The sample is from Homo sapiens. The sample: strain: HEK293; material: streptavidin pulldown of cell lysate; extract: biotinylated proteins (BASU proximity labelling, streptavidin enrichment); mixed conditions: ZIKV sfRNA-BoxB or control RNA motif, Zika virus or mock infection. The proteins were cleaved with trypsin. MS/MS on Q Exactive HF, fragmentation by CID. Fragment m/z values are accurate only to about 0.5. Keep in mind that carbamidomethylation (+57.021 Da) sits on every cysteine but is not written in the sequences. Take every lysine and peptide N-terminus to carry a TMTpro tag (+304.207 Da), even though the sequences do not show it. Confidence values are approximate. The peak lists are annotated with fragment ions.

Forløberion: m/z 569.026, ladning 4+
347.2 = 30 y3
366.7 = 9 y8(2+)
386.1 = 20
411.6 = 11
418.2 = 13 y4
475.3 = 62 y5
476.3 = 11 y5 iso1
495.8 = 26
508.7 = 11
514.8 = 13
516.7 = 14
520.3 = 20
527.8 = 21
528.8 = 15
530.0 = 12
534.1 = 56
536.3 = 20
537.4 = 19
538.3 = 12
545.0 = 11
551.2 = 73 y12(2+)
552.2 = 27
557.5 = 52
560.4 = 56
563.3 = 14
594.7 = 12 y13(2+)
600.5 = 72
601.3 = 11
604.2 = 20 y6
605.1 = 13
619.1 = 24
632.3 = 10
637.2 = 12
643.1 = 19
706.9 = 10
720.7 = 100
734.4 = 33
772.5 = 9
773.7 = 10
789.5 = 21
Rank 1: GHNSSNSPSLQAGGAEGAGDR
Estimated probability: 99%
PTMs: only the fixed ones
Molecular formula: C84[13C]7H146N30[15N]2O36
Theoretical neutral mass: 2272.0753 Da
Intensity explained: 23%
Protein match: Isoform 6 of Ankyrin repeat and KH domain-containing protein 1 (ANKHD1, Q8IWZ3-6)
Location: 2592-2612
Observed mass: 2272.075 Da
Order not shown by the fragments: G1-P8, L10-G13, G14-A15, G19-R21